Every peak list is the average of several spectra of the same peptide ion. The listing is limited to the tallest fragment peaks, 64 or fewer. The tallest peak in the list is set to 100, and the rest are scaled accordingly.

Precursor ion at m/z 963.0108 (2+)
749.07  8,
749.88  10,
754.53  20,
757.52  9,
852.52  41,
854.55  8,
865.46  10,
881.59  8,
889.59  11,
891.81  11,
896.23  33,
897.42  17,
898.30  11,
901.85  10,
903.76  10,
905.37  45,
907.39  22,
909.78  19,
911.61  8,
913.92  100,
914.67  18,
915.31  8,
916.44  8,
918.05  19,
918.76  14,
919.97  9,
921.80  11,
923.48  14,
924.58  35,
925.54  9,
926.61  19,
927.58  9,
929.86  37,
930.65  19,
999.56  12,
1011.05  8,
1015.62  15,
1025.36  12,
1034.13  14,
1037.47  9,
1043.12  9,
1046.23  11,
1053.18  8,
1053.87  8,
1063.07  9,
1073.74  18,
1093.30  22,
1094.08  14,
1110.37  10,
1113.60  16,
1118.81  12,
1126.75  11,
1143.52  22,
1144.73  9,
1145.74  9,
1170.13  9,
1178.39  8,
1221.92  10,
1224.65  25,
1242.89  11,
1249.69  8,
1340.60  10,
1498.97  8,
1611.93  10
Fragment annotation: 754.53 y7-H3PO4, 852.52 y7, 913.92 parent-H3PO4^2, 926.61 b9, 927.58 b9 isotope, 999.56 y8, 1015.62 y9-H3PO4, 1073.74 b10, 1113.60 y9, 1224.65 y10-NH3, 1242.89 y11-H3PO4, 1340.60 y11, 1498.97 b14, 1611.93 y14 or b15
Peptide call: LLSTGLVQNFPNTIIS[+79.9663]K
How sure: 85%
Competing matches: LLSTGLVQNFPNT[+79.9663]IISK, 10%
The fragments leave the site open.
Molecular formula: C84H142N21O28P
Intensity explained: 32%
Bond coverage: 5 of 16
From protein: Merozoite surface protein 1 (MSP1, Q8I0U8)
Location: 1580-1596

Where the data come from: Sample origin: Plasmodium falciparum. The spectra were recorded with CID fragmentation. The fragment scans are low resolution (about ±0.5 m/z).